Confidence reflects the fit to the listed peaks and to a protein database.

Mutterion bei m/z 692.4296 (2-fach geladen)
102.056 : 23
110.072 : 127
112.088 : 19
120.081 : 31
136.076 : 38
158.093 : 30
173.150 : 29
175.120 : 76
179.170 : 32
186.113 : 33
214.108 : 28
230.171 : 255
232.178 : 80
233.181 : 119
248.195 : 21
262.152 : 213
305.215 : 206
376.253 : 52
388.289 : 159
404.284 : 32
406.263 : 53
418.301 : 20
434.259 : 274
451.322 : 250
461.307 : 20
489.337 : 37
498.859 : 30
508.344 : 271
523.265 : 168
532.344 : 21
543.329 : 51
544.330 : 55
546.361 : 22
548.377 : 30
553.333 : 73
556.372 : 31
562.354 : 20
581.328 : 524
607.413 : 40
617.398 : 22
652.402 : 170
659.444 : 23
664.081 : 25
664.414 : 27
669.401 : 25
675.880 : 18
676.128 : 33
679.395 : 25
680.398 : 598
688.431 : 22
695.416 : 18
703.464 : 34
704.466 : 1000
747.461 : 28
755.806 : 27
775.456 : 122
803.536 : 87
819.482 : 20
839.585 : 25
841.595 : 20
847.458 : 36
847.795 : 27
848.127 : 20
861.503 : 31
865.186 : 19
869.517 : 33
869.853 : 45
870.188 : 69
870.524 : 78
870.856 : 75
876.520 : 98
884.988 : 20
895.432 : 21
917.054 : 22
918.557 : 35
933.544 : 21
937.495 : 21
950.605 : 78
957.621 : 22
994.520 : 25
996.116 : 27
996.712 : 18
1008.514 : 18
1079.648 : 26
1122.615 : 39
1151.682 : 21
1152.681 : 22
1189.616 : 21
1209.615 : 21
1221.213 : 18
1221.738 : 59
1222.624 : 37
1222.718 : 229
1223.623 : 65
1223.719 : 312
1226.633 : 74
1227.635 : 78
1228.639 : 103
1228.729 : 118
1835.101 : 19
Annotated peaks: y1 +K[TMTpro] 451.322, y2 +G 508.344, y3 +V 607.413, y4 +P 704.466, y5 +V 803.536, y6 +F 950.605, b1 +[TMTpro]-E 434.259, b2 +F 581.328, b3 +V 680.398, b5 +PV 876.520, b6 +G 933.544, a1 406.263, a2 553.333, a3 652.402, Imm-E 102.056, Imm-F 120.081, whole tag 305.215
Best match: [TMTpro]-EFVPVGK[TMTpro] (99%)
Mods: a TMTpro tag on the N-terminus and a TMTpro tag on K7; Molecular formula: C53[13C]14H108N10[15N]4O16; Share of listed intensity explained: 47%; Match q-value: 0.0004; Order not shown by the fragments: none

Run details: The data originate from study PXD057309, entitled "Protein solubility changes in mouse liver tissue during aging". The sample was taken from Mus musculus. The study examines how protein solubility changes in mouse liver with age, profiling soluble and insoluble (insolubilome) protein fractions. Liver tissue fractions from mice of different ages were TMT 18-plex labelled, pooled and fractionated, so each run holds all conditions. Sample details: run type: fraction series; material: liver; fraction: 48. The protease here was trypsin. Fragmentation by HCD; spectra measured on Orbitrap Exploris 480.